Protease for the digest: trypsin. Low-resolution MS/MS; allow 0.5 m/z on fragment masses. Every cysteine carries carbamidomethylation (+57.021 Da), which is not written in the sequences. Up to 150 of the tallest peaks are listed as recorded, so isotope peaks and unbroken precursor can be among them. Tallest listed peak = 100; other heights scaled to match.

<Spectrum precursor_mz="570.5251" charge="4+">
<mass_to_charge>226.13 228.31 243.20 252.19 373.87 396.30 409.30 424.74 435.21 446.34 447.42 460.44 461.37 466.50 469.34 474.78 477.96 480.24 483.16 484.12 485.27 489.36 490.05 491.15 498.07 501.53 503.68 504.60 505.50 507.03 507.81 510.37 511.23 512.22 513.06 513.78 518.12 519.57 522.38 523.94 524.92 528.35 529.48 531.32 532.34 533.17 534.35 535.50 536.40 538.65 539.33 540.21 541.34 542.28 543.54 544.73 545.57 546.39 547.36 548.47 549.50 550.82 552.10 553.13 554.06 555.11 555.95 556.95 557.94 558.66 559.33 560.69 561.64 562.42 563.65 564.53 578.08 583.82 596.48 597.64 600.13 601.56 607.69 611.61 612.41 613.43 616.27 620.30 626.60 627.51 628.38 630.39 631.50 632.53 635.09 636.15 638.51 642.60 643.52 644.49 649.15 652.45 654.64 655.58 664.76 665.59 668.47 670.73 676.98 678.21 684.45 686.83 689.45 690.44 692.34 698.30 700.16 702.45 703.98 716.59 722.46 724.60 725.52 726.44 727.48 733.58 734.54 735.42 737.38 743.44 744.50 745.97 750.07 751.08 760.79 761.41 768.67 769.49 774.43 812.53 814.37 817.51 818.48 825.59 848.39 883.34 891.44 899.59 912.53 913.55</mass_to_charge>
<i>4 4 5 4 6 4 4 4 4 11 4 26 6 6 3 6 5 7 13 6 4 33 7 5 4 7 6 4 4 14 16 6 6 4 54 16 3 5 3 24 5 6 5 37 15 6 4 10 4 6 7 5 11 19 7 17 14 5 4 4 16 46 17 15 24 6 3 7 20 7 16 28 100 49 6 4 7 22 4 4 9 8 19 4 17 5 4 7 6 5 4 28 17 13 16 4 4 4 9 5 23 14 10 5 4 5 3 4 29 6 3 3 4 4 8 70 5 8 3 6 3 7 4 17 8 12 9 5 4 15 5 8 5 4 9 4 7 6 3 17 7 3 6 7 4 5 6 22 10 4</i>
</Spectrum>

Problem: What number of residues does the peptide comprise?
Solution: The peptide has 21 residues.

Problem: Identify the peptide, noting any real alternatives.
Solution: NHDDGTQDKPYGHALVAGIDR [0.99]

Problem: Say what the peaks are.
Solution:
531.32,y5
630.39,y6
743.44,y7
635.09,y12^2
899.59,y17^2
676.98,y19^3
252.19,b2
883.34,b8
733.58,b13^2
489.36,b13^3
513.06,b14^3
550.82,b15^3
726.44,y7-NH3
460.44,y4 or y13-H2O^3
532.34,y5 iso1
727.48,y7-NH3 iso1
744.50,y7 iso1

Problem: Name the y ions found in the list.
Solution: y5, y6, y7, y12, y17 and y19.

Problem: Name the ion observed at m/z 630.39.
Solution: The ion observed at m/z 630.39 is y6. It represents the last 6 residues (VAGIDR), charge 1+.